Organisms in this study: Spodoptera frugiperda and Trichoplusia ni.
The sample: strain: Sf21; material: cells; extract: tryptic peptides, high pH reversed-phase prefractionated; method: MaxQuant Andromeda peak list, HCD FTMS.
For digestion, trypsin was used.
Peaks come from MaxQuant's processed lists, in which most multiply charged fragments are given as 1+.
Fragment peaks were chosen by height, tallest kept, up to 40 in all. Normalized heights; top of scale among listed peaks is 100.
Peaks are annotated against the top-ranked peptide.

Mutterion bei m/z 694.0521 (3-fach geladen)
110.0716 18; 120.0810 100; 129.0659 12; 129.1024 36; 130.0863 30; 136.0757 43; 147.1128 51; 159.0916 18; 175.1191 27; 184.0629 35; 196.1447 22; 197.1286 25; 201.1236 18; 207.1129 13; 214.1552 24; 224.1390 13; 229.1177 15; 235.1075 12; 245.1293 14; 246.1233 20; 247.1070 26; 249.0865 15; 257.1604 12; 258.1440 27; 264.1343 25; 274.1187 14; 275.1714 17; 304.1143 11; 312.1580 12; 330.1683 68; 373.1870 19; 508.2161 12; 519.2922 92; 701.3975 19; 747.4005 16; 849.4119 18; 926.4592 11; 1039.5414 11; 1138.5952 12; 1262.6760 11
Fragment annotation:
  147.11 y1
  701.40 y6
  129.10 y1-H2O
  130.09 y1-NH3
  224.14 b2-H2O
  1262.68 b11-H2O
  214.16 a2
  159.09 immonium W
First choice: QLLDLDRIPTDVPTWGIK (0.60)